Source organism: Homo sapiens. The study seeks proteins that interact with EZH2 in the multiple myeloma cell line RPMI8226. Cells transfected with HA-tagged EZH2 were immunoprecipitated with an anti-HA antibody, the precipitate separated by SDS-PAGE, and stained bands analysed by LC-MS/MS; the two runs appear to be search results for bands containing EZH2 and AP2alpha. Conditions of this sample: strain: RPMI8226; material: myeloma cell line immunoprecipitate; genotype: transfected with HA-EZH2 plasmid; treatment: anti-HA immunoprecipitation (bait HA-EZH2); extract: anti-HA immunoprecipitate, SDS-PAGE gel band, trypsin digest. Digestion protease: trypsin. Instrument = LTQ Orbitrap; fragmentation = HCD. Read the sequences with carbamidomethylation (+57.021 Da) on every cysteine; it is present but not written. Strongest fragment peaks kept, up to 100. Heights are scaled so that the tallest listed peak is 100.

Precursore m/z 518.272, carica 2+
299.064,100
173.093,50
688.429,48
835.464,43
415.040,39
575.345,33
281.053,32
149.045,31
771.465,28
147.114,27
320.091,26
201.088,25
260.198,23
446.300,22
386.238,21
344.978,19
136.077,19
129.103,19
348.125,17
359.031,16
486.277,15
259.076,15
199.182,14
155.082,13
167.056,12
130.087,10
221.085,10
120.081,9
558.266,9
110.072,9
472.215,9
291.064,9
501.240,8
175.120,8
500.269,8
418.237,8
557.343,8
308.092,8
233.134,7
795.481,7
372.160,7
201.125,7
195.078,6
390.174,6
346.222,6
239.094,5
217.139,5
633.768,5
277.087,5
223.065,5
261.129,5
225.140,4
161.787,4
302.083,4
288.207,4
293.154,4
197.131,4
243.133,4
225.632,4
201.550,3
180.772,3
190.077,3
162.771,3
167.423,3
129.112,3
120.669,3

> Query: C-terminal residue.
K (lysine).

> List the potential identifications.
AEM(+15.99)LESVIK, secure

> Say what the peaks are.
y1	147.114
y2	260.198
y4	446.300
y5	575.345
y6	688.429
y7	835.464
y7^2	418.237
b2	201.088
b3	348.125
y1-H2O	129.103
y1-NH3	130.087
y7-CH4SO	771.465
y7-CH4SO^2	386.238
a2	173.093
p-CH4SO^2	486.277
int. EM(+15.99)L-H2O	372.160
int. EM(+15.99)L	390.174